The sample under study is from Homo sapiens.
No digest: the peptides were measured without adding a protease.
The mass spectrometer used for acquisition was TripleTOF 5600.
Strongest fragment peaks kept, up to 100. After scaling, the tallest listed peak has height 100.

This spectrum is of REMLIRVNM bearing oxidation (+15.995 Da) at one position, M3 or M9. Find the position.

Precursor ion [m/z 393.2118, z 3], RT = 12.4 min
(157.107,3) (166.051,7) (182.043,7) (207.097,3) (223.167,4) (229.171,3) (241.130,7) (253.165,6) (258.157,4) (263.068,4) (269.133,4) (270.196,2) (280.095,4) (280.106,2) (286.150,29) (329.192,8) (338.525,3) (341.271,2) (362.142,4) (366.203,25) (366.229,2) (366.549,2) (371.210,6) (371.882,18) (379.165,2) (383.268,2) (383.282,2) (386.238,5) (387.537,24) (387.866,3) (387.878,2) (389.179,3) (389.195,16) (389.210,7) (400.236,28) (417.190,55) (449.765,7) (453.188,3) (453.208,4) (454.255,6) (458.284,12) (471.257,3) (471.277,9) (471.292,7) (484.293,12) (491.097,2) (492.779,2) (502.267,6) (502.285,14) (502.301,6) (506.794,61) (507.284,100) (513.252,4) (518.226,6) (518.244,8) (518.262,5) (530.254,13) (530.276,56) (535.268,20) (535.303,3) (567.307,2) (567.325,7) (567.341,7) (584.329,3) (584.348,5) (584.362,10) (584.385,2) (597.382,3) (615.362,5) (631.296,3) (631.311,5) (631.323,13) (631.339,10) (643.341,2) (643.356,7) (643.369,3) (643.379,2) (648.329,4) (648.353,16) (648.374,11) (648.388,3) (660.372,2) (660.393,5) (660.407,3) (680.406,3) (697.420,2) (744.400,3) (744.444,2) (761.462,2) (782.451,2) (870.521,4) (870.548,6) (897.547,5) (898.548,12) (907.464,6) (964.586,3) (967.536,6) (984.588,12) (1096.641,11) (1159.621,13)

Fits M9, not M3: b3+ at 417.190, b8++ at 506.794 and b4+ at 530.276. The site is M9, and the peptide is written REMLIRVNM(ox).

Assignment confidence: confident, 99%
Marked peaks:
166.051 → y1+
258.157 → a2+
263.068 → y2-NH3+
269.133 → b2-NH3+
270.196 → IR internal
280.095 → y2+
286.150 → b2+
362.142 → y3-NH3+
371.882 → p-CH4SO+++
379.165 → y3+
383.282 → LIR internal
387.537 → p-NH3+++
387.866 → p-NH3+++ isotope
387.878 → p-NH3+++ isotope
389.195 → a3+
400.236 → b6++
417.190 → b3+
449.765 → b7++
502.267 → y8-H2O++
502.285 → a4+
506.794 → b8++
513.252 → b4-NH3+
518.244 → y4-NH3+
530.276 → b4+
535.268 → y4+
584.348 → y5-CH4SO+
615.362 → a5+
631.323 → y5-NH3+
643.356 → b5+
648.353 → y5+
744.400 → y6-NH3+
782.451 → b6-NH3+
898.548 → b7+